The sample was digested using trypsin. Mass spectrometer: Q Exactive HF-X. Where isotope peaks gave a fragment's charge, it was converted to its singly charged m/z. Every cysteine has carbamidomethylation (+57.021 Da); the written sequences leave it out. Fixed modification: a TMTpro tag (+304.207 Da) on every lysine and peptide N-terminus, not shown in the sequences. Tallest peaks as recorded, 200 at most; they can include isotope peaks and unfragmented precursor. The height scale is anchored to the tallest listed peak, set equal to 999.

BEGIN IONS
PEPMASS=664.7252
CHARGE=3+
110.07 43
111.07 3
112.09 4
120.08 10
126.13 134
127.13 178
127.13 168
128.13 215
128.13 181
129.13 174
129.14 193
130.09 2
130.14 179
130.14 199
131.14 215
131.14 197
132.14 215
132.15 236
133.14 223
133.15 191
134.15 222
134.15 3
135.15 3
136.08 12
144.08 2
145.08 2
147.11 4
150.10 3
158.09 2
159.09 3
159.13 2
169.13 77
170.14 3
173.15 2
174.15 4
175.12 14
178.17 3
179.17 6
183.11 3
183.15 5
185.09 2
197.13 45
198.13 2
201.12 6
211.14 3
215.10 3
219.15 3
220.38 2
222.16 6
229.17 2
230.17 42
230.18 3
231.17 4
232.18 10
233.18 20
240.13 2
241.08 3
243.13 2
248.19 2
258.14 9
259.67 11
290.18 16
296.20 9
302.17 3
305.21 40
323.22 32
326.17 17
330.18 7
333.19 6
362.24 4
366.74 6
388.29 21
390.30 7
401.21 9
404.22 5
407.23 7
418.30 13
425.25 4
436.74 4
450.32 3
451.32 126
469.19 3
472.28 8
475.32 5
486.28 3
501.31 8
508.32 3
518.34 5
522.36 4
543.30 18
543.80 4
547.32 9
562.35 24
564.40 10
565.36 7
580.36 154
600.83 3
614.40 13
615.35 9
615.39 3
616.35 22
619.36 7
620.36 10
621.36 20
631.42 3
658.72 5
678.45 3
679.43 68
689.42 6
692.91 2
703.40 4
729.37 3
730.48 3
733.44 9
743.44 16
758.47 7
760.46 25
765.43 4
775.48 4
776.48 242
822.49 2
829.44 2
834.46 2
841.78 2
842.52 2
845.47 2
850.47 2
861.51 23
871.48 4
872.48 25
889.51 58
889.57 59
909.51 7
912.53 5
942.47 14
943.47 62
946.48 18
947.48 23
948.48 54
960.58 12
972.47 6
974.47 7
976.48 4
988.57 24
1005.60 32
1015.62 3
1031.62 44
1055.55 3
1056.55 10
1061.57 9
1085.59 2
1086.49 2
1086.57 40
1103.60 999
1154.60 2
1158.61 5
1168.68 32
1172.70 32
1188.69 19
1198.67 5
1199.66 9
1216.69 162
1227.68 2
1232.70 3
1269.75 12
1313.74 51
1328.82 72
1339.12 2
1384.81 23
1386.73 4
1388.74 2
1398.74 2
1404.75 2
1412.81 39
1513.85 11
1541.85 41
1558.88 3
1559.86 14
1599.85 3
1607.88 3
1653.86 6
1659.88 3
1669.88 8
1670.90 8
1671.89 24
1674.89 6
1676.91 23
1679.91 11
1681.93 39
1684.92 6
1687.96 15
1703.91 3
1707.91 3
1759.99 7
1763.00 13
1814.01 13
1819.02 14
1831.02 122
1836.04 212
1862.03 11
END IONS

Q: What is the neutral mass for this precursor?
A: The m/z less the proton mass (1.00728), all multiplied by 3, is 1991.154 Da.

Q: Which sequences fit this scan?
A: GRIEEVDIPVEK, probability 0.99

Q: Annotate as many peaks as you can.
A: imm R-17 112.09 | reporter 126.13 | reporter 127.13 | reporter 127.13 | reporter 128.13 | reporter 128.13 | reporter 129.13 | reporter 129.14 | reporter 130.14 | reporter 130.14 | reporter 131.14 | reporter 131.14 | reporter 132.14 | reporter 132.15 | reporter 133.14 | reporter 133.15 | reporter 134.15 | reporter 134.15 | reporter 135.15 | internal PV-28 169.13 | internal PV-28 M+1 170.14 | internal IP-28 183.15 | internal PV 197.13 | internal PV M+1 198.13 | internal IP 211.14 | internal VD 215.10 | internal IE 243.13 | b2^2 259.67 | tag ion 305.21 | internal DIP 326.17 | b1 362.24 | b5-17^2 436.74 | y1 451.32 | b6-17^2 486.28 | b2-17 501.31 | b2 518.34 | b7-18^2 543.30 | b7-18^2 M+1 543.80 | y2-18 562.35 | y2 580.36 | b3-17 614.40 | b3 631.42 | prec-18^3 658.72 | y3 679.43 | b4-17 743.44 | y4-18 758.47 | b4 760.46 | y4 776.48 | a5 861.51 | b5-17 872.48 | b5 889.51 | y5 889.57 | a6 960.58 | b6 988.57 | b7-18 1085.59 | b7-17 1086.57 | b7 1103.60 | a8 1188.69 | b8-18 1198.67 | b8-17 1199.66 | b8 1216.69 | y8 1232.70 | b9 1313.74 | a10 1384.81 | b10 1412.81 | a11 1513.85 | b11 1541.85

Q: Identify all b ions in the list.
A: b1, b2, b3, b4, b5, b6, b7, b8, b9, b10 and b11.

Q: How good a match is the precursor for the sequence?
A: The error is -0.5 ppm relative to the theoretical m/z of 664.7256.

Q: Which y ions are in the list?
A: y1, y2, y3, y4, y5 and y8.